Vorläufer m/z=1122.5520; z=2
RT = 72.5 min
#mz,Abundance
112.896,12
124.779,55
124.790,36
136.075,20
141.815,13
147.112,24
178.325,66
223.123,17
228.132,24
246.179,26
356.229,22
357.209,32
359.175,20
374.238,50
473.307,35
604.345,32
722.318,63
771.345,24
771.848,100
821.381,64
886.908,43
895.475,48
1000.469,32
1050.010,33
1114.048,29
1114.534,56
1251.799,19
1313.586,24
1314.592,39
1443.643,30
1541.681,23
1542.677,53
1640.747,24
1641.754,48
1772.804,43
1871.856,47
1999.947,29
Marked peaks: imm(Y) at 136.075; y(1) at 147.112; y(2) at 246.179; y(3)-H2O at 356.229; y(3)-NH3 at 357.209; internal MVQ at 359.175; y(3) at 374.238; y(4) at 473.307; y(5) at 604.345; b(12)^2 at 771.345; b(12) at 1541.681; b(13) at 1640.747
First choice: YYENRFPEVDEVVMVQVK - highly likely
Elemental formula: C102H154N24O31S
Precursor error: -1.7 ppm
Neutral mass: 2243.089 Da
Order not shown by the fragments: Y1-V12

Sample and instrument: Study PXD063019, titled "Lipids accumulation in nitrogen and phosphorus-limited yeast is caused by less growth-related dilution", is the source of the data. The study's record names Yarrowia lipolytica and Rhodotorula toruloides. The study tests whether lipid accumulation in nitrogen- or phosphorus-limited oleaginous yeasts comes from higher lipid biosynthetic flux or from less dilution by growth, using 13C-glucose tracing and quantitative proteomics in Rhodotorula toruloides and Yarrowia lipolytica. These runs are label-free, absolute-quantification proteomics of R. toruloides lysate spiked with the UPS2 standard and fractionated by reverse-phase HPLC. Sample details: strain: IFO0880; material: cells; method: label-free data-dependent acquisition, Orbitrap Fusion Lumos. Digestion protease: trypsin. Ions fragmented via HCD.